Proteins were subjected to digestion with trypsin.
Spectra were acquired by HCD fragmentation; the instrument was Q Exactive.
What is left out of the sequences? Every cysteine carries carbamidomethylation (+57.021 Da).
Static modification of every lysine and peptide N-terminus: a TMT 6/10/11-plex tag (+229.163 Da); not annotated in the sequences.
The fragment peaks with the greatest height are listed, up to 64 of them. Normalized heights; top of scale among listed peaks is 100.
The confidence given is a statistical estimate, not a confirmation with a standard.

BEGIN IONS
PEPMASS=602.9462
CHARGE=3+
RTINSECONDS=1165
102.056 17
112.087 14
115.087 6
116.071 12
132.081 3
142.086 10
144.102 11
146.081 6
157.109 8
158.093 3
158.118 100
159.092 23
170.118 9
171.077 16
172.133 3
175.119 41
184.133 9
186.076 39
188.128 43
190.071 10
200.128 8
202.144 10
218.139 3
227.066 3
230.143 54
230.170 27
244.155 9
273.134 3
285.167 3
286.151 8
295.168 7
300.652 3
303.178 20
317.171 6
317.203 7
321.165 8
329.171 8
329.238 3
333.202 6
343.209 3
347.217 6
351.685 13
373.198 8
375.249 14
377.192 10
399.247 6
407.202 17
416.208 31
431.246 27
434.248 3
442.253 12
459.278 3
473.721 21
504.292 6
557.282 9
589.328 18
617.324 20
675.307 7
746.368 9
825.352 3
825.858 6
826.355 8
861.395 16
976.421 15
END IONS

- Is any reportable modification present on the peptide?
  No.

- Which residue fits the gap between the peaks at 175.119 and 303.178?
  Gap of 128.059 observed, consistent with residue mass 128.059 for glutamine (Q).

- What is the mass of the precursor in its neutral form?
  With 1.00728 as the proton mass, (m/z − 1.00728) × 3 = 1805.817 Da.

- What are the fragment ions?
  175.119 -> y1 +R; 303.178 -> y2 +Q; 459.278 -> y3 +R; 230.143 -> y3++; 351.685 -> y5++ +QD; 416.208 -> y6++ +E; 473.721 -> y7++ +D; 317.203 -> b1 +S; 431.246 -> b2 +N; 617.324 -> b3 +W; 746.368 -> b4 +E; 861.395 -> b5 +D; 976.421 -> b6 +D; 157.109 -> y1-H2O; 158.093 -> y1-NH3; 285.167 -> y2-H2O; 286.151 -> y2-NH3; 442.253 -> y3-NH3; 557.282 -> y4-NH3; 407.202 -> y6-H2O++; 589.328 -> a3; 102.056 -> Imm-E; 112.087 -> Imm-R-NH3; 159.092 -> Imm-W; 230.170 -> tag ion

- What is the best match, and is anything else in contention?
  SNWEDDEQDRQR
Probability: 0.99

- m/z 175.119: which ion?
  For m/z 175.119, the assignment is y1: the last residue (R), charge 1+.

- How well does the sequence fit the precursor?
  We calculate m/z 602.9450, so the error is +2.0 ppm.

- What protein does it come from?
  DnaJ homolog subfamily B member 6 (Dnajb6, O54946), residues 315 to 326.